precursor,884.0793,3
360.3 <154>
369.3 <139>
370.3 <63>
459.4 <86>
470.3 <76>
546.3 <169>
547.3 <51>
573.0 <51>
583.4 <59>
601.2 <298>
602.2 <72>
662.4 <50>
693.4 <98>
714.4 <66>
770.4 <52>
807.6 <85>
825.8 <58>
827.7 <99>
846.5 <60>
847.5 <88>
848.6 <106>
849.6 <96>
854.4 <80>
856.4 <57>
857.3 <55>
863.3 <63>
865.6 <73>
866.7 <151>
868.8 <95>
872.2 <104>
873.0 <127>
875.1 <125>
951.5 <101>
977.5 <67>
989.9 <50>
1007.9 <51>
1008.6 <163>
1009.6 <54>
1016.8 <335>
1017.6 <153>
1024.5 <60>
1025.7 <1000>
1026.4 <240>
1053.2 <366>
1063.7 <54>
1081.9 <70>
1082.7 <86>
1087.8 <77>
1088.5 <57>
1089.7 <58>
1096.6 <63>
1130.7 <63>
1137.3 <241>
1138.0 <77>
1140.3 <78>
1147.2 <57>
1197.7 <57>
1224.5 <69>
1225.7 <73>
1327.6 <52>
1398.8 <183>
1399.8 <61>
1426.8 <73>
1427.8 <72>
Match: SAVDDLPGQLDSEVSEGGSNFSVGQR (secure, 99%)
Mods: none | Theoretical neutral mass: 2649.2154 Da | Mass error: +0.2 ppm | Intensity explained: 55% | Cleavages seen: 12 of 25 | Observed mass: 2649.216 Da
Matched peaks:
360.3 y3+
459.4 y4+
546.3 y5+
693.4 y6+
807.6 y7+
951.5 y9+
1008.6 y10+
1224.5 y12+
662.4 y13++
770.4 y15++
827.7 y16++
1025.7 y20++
601.2 b6+
1327.6 b13+
1426.8 b14+
1053.2 b21++
1096.6 b22++
1016.8 y20-H2O++
1130.7 y22-H2O++
470.3 b5-H2O+
583.4 b6-H2O+
1137.3 b23-H2O++
547.3 y5+ 13C
602.2 b6+ 13C
1009.6 y10+ 13C
1427.8 b14+ 13C

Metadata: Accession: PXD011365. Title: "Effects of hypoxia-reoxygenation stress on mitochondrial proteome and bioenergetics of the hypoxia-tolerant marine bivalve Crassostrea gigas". Sample species: Magallana gigas. Sample conditions: material: gill mitochondria; extract: phosphoprotein-enriched mitochondrial proteins. Enzyme used for proteolysis: trypsin. Fragment tolerance: 0.5 m/z.